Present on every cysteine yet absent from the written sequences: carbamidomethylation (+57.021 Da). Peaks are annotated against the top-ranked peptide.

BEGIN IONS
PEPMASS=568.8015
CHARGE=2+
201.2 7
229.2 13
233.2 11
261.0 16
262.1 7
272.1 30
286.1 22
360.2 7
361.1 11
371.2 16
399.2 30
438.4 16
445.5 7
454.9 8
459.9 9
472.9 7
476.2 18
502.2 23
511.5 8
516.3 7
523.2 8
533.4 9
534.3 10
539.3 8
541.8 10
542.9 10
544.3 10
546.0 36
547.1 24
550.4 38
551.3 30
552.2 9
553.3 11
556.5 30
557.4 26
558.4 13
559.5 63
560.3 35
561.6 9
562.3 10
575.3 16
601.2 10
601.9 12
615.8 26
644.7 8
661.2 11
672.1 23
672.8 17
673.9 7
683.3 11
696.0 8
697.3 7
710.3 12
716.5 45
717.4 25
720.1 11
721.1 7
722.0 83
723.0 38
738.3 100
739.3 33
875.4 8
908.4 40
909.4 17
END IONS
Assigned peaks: 262.1 -> y2+ | 361.1 -> y3+ | 476.2 -> y4+ | 575.3 -> y5+ | 738.3 -> y6+ | 908.4 -> y8+ | 454.9 -> y8++ | 511.5 -> y9++ | 229.2 -> b2+ | 286.1 -> b3+ | 399.2 -> b4+ | 562.3 -> b5+ | 661.2 -> b6+ | 875.4 -> b8+ | 544.3 -> b5-H2O+ | 201.2 -> a2+ | 371.2 -> a4+ | 559.5 -> precursor-H2O++ | 739.3 -> y6+ isotope | 909.4 -> y8+ isotope
ID: DLGLYVDVSR (high)
PTMs: none | Chemical formula: C50H81N13O17 | Theoretical neutral mass: 1135.5873 Da | Intensity explained: 36% | Organism: Ceratopteris richardii

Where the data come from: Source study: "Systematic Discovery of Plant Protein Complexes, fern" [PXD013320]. The specimen is from Ceratopteris richardii. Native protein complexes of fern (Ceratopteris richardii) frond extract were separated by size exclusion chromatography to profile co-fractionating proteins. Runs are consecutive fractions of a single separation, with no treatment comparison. Proteins were subjected to digestion with trypsin. MS used: Orbitrap Fusion. MS2 resolution: low (0.5 m/z tolerance).